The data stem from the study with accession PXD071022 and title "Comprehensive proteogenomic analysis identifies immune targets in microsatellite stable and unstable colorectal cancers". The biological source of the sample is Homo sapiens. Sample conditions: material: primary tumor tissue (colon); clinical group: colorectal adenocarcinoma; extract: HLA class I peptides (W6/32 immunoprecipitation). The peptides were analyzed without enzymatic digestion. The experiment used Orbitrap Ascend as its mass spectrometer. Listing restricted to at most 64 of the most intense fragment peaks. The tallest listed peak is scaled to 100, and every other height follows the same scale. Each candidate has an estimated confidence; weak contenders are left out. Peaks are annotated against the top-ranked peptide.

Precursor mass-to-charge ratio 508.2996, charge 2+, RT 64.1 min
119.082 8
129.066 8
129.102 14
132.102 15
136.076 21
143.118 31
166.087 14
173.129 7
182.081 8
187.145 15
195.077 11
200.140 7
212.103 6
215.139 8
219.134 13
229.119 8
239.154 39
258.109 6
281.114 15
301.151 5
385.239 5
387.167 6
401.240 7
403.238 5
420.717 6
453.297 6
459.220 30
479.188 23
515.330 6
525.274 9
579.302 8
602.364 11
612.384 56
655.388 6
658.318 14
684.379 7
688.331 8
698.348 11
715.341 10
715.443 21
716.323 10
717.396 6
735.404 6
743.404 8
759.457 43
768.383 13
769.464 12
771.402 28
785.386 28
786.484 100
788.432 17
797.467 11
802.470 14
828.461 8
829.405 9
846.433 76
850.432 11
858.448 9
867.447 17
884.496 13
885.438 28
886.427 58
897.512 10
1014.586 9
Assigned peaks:
132.102: y(1)
212.103: b(2)-H2O
219.134: y(2)
301.151: b(3)
602.364: y(5)
684.379: b(6)
715.443: y(6)
769.464: y(7)-NH3
786.484: y(7)
797.467: b(7)
884.496: b(8)
897.512: y(8)-NH3
Candidates: {"TQAIRNLSL": "99%"}
Modified residues: none | Elemental formula: C43H78N14O14 | Precursor mass error: +2.4 ppm | Bond coverage: 6 of 8 | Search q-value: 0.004 | Species: Homo sapiens | Neutral mass: 1014.585 Da